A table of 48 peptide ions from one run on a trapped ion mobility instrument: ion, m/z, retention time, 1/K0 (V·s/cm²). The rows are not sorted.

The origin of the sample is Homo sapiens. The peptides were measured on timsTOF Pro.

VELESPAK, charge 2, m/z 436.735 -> 1/K0 0.779, RT 26.9 min
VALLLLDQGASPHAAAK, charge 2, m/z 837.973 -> 1/K0 1.148, RT 57.4 min
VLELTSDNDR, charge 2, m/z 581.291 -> 1/K0 0.904, RT 35.1 min
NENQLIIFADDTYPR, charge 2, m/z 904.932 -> 1/K0 1.111, RT 74.8 min
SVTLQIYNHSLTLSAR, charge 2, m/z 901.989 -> 1/K0 1.167, RT 64.1 min
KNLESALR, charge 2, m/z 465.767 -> 1/K0 0.804, RT 20.0 min
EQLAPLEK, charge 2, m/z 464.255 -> 1/K0 0.853, RT 32.8 min
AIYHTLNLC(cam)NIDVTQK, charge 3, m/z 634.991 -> 1/K0 0.846, RT 58.3 min
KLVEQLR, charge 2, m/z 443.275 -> 1/K0 0.812, RT 21.6 min
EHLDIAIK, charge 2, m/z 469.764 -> 1/K0 0.835, RT 35.9 min
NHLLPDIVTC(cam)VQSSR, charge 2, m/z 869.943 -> 1/K0 1.082, RT 60.4 min
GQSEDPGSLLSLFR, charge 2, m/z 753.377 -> 1/K0 1.007, RT 87.0 min
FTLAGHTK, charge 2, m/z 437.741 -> 1/K0 0.812, RT 20.2 min
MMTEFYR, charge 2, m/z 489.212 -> 1/K0 0.822, RT 42.4 min
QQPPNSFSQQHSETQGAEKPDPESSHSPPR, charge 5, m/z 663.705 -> 1/K0 0.920, RT 27.0 min
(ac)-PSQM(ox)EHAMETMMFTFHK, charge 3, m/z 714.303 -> 1/K0 0.954, RT 77.4 min
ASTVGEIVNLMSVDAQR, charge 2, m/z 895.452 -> 1/K0 1.109, RT 81.2 min
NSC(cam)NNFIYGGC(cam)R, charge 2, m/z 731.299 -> 1/K0 0.974, RT 37.8 min
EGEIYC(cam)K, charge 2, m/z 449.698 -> 1/K0 0.797, RT 18.9 min
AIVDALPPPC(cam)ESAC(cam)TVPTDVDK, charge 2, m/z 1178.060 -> 1/K0 1.270, RT 64.4 min
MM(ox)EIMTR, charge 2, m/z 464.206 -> 1/K0 0.821, RT 28.3 min
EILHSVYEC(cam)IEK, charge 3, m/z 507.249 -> 1/K0 0.802, RT 52.5 min
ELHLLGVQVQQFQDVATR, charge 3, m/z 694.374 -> 1/K0 0.883, RT 73.7 min
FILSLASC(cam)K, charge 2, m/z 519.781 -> 1/K0 0.855, RT 59.8 min
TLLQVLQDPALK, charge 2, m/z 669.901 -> 1/K0 0.972, RT 77.4 min
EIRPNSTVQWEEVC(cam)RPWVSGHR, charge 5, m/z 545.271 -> 1/K0 0.869, RT 53.4 min
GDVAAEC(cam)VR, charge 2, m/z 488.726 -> 1/K0 0.826, RT 21.1 min
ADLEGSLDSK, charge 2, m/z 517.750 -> 1/K0 0.847, RT 31.8 min
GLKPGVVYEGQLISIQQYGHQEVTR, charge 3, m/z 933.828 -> 1/K0 1.030, RT 62.6 min
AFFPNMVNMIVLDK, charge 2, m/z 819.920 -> 1/K0 1.049, RT 97.9 min
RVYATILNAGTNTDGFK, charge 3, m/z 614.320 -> 1/K0 0.858, RT 51.8 min
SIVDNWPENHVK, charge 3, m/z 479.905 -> 1/K0 0.784, RT 42.5 min
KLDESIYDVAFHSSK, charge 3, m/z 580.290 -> 1/K0 0.862, RT 51.9 min
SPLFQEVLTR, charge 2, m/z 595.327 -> 1/K0 0.904, RT 63.7 min
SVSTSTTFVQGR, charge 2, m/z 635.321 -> 1/K0 0.921, RT 33.6 min
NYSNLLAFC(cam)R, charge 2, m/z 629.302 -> 1/K0 0.927, RT 61.4 min
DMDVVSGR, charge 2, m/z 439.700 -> 1/K0 0.788, RT 29.4 min
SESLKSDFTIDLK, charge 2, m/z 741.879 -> 1/K0 1.035, RT 70.7 min
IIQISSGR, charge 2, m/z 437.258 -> 1/K0 0.787, RT 29.7 min
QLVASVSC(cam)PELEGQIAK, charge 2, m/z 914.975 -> 1/K0 1.115, RT 60.6 min
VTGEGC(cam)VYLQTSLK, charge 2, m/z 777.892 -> 1/K0 1.037, RT 50.8 min
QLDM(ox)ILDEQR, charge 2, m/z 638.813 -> 1/K0 0.935, RT 47.0 min
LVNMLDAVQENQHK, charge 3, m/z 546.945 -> 1/K0 0.838, RT 50.2 min
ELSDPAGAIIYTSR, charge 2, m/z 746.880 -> 1/K0 1.020, RT 59.9 min
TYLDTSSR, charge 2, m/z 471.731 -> 1/K0 0.825, RT 24.0 min
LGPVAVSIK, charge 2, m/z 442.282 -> 1/K0 0.792, RT 47.6 min
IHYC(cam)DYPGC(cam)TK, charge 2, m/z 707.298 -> 1/K0 0.975, RT 27.3 min
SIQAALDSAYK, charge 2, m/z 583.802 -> 1/K0 0.875, RT 46.2 min